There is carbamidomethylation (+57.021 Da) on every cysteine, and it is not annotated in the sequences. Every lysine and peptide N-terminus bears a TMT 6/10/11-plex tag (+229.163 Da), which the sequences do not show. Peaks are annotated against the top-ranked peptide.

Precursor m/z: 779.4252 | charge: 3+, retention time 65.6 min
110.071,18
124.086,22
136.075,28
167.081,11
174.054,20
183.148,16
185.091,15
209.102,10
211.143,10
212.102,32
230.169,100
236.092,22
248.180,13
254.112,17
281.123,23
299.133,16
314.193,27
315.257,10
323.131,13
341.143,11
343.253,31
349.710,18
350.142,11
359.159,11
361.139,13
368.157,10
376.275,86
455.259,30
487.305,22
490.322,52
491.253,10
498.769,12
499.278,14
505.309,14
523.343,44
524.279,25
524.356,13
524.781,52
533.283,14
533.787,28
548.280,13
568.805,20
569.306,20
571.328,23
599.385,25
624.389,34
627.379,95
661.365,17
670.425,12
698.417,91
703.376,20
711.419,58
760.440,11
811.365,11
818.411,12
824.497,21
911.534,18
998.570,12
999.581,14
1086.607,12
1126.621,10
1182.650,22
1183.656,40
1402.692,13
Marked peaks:
376.275  y1
523.343  y2
624.389  y3
711.419  y4
824.497  y5
911.534  y6
998.570  y7
1182.650  y9
343.253  b1
490.322  b2
627.379  b3
314.193  b3(2+)
698.417  b4
349.710  b4(2+)
455.259  b6(2+)
498.769  b7(2+)
533.283  b8-18(2+)
568.805  b9-18(2+)
315.257  a1
599.385  a3
670.425  a4
167.081  int PS-18
185.091  int PS
209.102  int HA
212.102  int PN
281.123  int PNS-18
299.133  int PNS
110.071  H immonium
230.169  cleaved tag
569.306  b9-18(2+)+i
999.581  y7+i
Peptide call: IFHAPNSSAPSSSLSTFK
ID confidence: 0.99
Chemical formula: C100[13C]8H168N24[15N]2O31 | Monoisotopic mass: 2335.2578 Da | Precursor mass error: -1.7 ppm | Bonds covered: 14 of 17 | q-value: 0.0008 | Species: Mus musculus

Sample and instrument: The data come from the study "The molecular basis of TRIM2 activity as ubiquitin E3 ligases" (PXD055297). Organisms in this study: Homo sapiens and Mus musculus. Experimental condition: method: TMT isobaric labelling, high pH reversed-phase fractionation, nanoLC-MS/MS DDA; fraction: fraction 7. Proteins were cut into peptides with trypsin. The peptide ions were fragmented by HCD.